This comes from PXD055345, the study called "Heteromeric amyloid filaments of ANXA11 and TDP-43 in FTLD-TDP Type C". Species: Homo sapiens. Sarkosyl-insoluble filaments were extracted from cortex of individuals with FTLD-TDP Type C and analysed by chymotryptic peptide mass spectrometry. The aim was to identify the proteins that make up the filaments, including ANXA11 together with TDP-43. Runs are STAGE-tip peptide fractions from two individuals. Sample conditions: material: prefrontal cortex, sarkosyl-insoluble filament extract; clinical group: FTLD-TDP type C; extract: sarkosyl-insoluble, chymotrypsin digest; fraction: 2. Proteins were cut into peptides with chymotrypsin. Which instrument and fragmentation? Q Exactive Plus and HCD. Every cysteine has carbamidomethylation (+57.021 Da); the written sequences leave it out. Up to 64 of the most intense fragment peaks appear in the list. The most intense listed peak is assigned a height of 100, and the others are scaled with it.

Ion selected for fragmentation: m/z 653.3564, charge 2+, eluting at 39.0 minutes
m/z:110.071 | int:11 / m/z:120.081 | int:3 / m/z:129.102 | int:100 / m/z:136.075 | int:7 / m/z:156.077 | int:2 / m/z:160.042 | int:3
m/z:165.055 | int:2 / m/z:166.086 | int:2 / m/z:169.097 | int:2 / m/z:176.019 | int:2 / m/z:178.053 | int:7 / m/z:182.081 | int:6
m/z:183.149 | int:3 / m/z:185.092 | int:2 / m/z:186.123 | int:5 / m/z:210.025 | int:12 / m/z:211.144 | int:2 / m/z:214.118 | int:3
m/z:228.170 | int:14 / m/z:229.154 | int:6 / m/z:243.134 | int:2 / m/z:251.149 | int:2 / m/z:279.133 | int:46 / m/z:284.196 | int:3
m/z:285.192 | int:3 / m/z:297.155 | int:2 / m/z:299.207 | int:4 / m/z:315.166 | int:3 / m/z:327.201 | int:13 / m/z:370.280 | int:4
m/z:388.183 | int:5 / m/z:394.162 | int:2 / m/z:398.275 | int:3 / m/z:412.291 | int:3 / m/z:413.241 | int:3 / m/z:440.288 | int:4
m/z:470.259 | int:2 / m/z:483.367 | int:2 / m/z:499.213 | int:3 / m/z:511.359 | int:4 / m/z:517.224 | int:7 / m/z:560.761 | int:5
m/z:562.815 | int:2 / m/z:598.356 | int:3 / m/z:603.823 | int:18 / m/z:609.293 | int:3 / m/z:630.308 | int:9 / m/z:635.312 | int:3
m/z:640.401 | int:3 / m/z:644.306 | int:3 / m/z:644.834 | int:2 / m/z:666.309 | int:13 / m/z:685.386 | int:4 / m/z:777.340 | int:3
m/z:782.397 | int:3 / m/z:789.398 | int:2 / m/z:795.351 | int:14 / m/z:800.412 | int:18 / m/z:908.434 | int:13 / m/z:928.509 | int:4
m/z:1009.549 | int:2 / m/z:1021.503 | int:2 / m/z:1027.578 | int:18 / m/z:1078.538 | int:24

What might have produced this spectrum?
VKGLIEGKSDPY (almost certain)

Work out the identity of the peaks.
- imm. Y, 136.08
- y1, 182.08
- KG internal, 186.12
- b2-17, 211.14
- b2, 228.17
- IE internal, 243.13
- y2, 279.13
- GLI internal, 284.20
- b3, 285.19
- EGK-18 internal, 297.16
- KGL internal, 299.21
- EGK internal, 315.17
- a4, 370.28
- GKSD internal, 388.18
- y3, 394.16
- b4, 398.28
- KGLI internal, 412.29
- GLIE internal, 413.24
- a5, 483.37
- b5, 511.36
- b11^2, 562.82
- y11^2, 603.82
- y5, 609.29
- b6, 640.40
- y6, 666.31
- y7-18, 777.34
- y7, 795.35
- y8, 908.43
- b10, 1027.58
- y10, 1078.54

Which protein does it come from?
Extended synaptotagmin-1 (ESYT1, Q9BSJ8), residues 348 to 359.